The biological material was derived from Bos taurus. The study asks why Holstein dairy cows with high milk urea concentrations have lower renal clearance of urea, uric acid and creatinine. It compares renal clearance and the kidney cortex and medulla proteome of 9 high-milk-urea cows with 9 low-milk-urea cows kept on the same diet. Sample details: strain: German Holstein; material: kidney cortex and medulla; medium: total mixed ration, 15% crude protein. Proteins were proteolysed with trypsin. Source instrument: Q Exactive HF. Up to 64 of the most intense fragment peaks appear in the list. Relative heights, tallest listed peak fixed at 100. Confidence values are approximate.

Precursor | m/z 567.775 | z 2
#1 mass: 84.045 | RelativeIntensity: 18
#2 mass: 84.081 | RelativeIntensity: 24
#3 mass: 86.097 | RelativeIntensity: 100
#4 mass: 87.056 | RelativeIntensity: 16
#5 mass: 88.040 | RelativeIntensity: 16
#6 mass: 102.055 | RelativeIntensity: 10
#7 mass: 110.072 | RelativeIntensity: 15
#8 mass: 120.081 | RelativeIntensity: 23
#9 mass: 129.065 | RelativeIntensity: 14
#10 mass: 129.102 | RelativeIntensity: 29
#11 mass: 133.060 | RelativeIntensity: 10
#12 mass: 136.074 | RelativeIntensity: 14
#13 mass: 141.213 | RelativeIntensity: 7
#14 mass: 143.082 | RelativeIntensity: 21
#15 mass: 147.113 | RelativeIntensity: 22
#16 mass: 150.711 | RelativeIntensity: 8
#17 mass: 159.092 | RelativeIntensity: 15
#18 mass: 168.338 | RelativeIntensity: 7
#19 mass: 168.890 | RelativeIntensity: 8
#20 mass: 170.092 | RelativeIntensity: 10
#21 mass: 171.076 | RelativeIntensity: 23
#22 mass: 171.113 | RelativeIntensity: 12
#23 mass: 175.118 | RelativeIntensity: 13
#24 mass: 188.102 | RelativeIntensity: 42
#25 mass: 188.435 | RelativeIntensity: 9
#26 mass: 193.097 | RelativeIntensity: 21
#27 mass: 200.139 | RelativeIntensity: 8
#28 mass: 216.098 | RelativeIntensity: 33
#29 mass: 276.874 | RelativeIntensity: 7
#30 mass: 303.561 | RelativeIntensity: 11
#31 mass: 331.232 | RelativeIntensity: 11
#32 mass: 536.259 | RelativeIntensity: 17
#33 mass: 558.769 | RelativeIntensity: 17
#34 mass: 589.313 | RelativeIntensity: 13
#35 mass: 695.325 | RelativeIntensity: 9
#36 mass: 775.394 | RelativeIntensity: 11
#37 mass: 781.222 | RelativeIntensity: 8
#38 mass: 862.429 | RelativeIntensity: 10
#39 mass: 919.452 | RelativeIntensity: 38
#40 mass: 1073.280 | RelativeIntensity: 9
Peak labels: 147.11 y1; 331.23 y3; 589.31 y5; 775.39 y6; 862.43 y7; 919.45 y8; 216.10 b2; 129.10 y1-H2O; 87.06 a1; 188.10 a2; 558.77 parent-H2O(2+); 84.05 Imm-E-H2O; 84.08 Imm-K-NH3; 86.10 Imm-L/I; 102.06 Imm-E; 159.09 Imm-W
Call: NTGSWEEALK [very strong, 99%]
Monoisotopic mass: 1133.5353 Da
Matched intensity: 58%
Cleavages seen: 6 of 9
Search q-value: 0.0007
Source protein: tRNA methyltransferase 10 homolog C (TRMT10C, Q2KI45)
Organism: Bos taurus
Precursor neutral mass: 1133.535 Da
Order not shown by the fragments: N1-T2, A8-L9